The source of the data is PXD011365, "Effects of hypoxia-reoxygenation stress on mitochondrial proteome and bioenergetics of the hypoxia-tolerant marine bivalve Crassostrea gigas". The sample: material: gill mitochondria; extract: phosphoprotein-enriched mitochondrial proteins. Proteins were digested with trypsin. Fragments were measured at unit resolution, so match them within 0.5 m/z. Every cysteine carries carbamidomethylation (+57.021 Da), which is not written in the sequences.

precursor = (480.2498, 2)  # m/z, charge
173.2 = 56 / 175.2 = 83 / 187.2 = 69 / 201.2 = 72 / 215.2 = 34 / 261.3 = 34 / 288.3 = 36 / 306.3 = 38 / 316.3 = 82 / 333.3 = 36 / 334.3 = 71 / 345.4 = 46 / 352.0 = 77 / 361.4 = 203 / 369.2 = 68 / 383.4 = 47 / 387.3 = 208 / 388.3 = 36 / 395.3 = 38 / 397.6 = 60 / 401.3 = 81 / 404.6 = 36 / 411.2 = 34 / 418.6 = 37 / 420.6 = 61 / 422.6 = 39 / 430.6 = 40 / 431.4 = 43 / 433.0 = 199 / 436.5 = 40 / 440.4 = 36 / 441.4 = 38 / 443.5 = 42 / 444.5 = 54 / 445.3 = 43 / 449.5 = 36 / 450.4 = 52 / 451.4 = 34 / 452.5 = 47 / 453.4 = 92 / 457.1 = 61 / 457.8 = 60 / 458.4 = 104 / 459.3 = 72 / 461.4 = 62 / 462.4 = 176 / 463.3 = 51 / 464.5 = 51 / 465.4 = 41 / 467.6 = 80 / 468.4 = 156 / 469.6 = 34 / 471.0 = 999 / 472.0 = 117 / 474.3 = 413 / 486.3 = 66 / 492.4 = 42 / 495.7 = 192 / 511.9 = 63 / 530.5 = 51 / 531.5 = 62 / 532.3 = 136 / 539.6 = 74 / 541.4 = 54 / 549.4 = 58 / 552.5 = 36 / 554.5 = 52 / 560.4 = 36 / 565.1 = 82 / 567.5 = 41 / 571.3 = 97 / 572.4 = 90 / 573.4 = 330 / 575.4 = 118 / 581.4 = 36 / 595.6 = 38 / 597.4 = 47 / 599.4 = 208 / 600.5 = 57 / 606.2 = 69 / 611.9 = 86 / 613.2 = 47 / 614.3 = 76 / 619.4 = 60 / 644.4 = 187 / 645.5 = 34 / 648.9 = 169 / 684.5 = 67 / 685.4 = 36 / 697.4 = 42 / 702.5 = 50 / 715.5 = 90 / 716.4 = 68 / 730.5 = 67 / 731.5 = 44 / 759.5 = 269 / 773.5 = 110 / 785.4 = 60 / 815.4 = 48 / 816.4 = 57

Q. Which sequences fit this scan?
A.
1. ADEAVIWR - confident, 99%

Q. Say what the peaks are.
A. [(175.2, "y1 +R"), (361.4, "y2 +W"), (474.3, "y3 +I"), (573.4, "y4 +V"), (644.4, "y5 +A"), (773.5, "y6 +E"), (187.2, "b2 +AD"), (316.3, "b3 +E"), (486.3, "b5 +AV"), (599.4, "b6 +I"), (785.4, "b7 +W"), (369.2, "b4-H2O"), (581.4, "b6-H2O"), (571.3, "a6"), (387.3, "b4 or y6++"), (471.0, "precursor-H2O++"), (600.5, "b6 iso1"), (645.5, "y5 iso1")]